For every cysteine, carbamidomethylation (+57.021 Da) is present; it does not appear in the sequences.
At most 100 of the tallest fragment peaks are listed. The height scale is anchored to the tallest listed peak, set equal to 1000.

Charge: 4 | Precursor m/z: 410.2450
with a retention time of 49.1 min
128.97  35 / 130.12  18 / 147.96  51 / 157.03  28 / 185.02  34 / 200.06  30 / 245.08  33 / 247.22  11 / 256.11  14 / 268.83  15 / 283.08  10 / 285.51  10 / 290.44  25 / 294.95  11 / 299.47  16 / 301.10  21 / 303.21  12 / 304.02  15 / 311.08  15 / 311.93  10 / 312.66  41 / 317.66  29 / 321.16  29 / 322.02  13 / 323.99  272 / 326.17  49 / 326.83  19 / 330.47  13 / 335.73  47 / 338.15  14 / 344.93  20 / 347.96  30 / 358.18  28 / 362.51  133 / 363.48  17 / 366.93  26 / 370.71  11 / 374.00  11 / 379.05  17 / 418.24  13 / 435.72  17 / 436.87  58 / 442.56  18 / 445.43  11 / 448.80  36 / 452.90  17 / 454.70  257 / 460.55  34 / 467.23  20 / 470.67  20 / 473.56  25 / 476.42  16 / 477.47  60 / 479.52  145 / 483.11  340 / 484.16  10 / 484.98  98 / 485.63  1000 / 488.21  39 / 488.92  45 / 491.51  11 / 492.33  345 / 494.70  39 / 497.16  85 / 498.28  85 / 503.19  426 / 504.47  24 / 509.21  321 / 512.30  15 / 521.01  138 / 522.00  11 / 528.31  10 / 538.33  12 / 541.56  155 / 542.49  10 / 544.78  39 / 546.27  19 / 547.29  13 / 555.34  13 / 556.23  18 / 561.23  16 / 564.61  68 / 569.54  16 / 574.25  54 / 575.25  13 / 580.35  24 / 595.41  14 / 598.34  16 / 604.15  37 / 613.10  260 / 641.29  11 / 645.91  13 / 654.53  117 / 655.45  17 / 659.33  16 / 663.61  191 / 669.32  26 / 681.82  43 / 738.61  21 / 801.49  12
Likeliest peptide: LAKTPSAPAAALKKAAE
Chance of being right: 0.99
Mods: none
Elemental formula: C73H128N20O22
Theoretical neutral mass: 1636.9512 Da
Intensity explained: 43%
Bond coverage: 8 of 16
Source protein: Eukaryotic peptide chain release factor GTP-binding subunit (sup35, O74718)
Residues: 191-207
Precursor neutral mass: 1636.951 Da
Fragment assignments:
147.96 y1
185.02 b2
323.99 y10+++
454.70 b10++
485.63 y10++ or y15+++
509.21 y16+++
521.01 y11++
580.35 b6-H2O
613.10 y13++
654.53 y14-H2O++
663.61 y14++
669.32 b7

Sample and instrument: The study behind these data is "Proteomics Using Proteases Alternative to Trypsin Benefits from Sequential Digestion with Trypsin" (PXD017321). Sample from Schizosaccharomyces pombe OY26. Instrument and fragmentation method: LTQ Orbitrap Elite, CID. Fragment m/z values are accurate only to about 0.5.